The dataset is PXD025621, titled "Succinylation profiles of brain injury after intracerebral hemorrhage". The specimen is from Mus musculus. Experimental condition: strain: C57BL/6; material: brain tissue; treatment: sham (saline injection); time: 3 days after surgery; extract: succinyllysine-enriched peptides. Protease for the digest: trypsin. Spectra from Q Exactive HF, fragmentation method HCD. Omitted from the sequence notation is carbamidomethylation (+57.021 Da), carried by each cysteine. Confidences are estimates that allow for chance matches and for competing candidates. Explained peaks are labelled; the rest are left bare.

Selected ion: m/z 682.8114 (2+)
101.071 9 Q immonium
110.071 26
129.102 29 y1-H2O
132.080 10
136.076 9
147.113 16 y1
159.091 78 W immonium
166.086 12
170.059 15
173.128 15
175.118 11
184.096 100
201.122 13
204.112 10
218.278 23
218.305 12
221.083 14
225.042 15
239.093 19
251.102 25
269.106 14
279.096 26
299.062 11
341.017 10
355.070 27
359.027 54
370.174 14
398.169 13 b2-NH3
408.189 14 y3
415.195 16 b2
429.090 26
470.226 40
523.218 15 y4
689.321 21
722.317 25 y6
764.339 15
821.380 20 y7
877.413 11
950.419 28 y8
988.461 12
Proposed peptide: WK[+100.0160]EVAQDCTK (near certain)
PTMs: succinylation on K2
Formula: C58H89N15O21S
Monoisotopic mass: 1363.6078 Da
Error: +0.3 ppm
Intensity explained: 30%
Cleavages seen: 6 of 9